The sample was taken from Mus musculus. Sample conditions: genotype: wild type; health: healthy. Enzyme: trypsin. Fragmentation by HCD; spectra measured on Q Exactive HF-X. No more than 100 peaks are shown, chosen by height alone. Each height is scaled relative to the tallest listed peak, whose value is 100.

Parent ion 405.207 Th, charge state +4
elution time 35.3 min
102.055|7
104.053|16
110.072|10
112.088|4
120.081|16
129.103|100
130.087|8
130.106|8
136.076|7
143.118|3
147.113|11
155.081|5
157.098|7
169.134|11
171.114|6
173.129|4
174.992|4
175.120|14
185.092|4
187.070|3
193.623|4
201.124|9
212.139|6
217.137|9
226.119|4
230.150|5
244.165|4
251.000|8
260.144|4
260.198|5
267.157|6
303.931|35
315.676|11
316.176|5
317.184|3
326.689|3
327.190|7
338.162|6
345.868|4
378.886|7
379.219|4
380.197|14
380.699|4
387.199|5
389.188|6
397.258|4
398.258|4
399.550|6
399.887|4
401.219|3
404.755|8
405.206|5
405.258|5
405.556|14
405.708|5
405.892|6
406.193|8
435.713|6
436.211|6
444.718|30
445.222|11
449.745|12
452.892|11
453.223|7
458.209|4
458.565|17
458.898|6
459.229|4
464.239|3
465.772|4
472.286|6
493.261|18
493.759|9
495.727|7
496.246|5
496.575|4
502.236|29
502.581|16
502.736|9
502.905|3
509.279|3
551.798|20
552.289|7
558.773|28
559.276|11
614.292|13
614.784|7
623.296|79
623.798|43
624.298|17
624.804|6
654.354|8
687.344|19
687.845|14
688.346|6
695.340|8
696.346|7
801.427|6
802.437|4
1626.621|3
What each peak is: 175.120 = y1, 315.676 = y5²⁺, 380.197 = y6²⁺, 444.718 = y7²⁺, 502.236 = y8²⁺, 558.773 = y9²⁺, 623.296 = y10²⁺, 687.344 = y11²⁺, 458.565 = y11³⁺, 435.713 = y7-H2O²⁺, 614.292 = y10-H2O²⁺, 614.784 = y10-NH3²⁺, 217.137 = a2, 405.206 = precursor⁴⁺, 389.188 = MKE internal, 102.055 = imm E, 104.053 = imm M, 112.088 = imm R-NH3, 316.176 = y5²⁺ isotope, 380.699 = y6²⁺ isotope, 436.211 = y7-H2O²⁺ isotope, 445.222 = y7²⁺ isotope, 458.898 = y11³⁺ isotope, 459.229 = y11³⁺ 2nd isotope, 502.736 = y8²⁺ isotope, 559.276 = y9²⁺ isotope, 623.798 = y10²⁺ isotope, 624.298 = y10²⁺ 2nd isotope, 624.804 = y10²⁺ 3rd isotope, 687.845 = y11²⁺ isotope, 688.346 = y11²⁺ 2nd isotope
Best hit: IMKELDEEGNQRR
Reliability: 99%
PTMs: none
Formula: C65H112N22O24S
Theoretical neutral mass: 1616.7941 Da
Backbone bonds with an ion: 8 of 12
Source protein: Rho-associated protein kinase 1 (Rock1, P70335)
Position in protein: 463-475
Order not shown by the fragments: I1-M2, G9-R12
Further peaks fit a co-eluting peptide: TKSPFEQHIK, charge 3, m/z 405.56; its peaks: 147.113 = y1, 230.150 = b2, 260.198 = y2, 317.184 = b3, 397.258 = y3, 654.354 = y5, 801.427 = y6